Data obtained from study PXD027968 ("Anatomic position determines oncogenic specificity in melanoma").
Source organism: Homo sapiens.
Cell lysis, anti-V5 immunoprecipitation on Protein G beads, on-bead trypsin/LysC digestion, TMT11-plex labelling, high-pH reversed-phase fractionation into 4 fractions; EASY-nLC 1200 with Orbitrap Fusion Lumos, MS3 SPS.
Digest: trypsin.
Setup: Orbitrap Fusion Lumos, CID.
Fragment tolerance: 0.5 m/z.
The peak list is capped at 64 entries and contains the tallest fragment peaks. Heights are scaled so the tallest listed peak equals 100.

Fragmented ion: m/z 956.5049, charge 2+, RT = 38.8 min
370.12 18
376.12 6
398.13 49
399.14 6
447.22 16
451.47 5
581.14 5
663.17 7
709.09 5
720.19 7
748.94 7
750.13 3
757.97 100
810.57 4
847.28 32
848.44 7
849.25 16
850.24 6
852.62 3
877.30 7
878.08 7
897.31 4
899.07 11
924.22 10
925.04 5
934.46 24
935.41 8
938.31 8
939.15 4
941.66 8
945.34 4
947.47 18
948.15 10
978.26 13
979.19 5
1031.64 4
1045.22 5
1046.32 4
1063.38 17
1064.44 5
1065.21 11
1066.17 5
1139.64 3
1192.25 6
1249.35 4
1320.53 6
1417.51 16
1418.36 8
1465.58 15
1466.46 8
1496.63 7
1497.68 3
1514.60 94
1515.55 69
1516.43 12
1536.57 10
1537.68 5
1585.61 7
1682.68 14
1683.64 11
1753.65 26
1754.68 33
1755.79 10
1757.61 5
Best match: (+229.16)-PAPPQEESPSSEAK(+229.16)
Chance of being right: 0.99
Other candidates: none
Cleavages seen: 11 of 13
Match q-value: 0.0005
Protein: MAP7 domain-containing protein 1 (MAP7D1, Q3KQU3)
Position in protein: 79-92
Taxon: Homo sapiens
Precursor neutral mass: 1910.995 Da
Stretches of unproven order: P9-S10, S11-E12
Interpreted peaks: 370.12: a2+, 376.12: y1+, 398.13: b2+, 399.14: b2+ isotope, 447.22: y2+, 663.17: y4+, 720.19: b5+, 757.97: y12++, 847.28: y6+, 848.44: y6+ isotope, 849.25: b6+, 850.24: b6+ isotope, 934.46: y7+, 935.41: y7+ isotope, 947.47: precursor-H2O++, 948.15: precursor-NH3++, 978.26: b7+, 979.19: b7+ isotope, 1063.38: y8+, 1064.44: y8+ isotope, 1249.35: b10+, 1320.53: y10+, 1417.51: y11+, 1418.36: y11+ isotope, 1465.58: b12+, 1466.46: b12+ isotope, 1496.63: y12-H2O+, 1497.68: y12-H2O+ isotope, 1514.60: y12+, 1515.55: y12+ isotope, 1536.57: b13+, 1537.68: b13+ isotope, 1585.61: y13+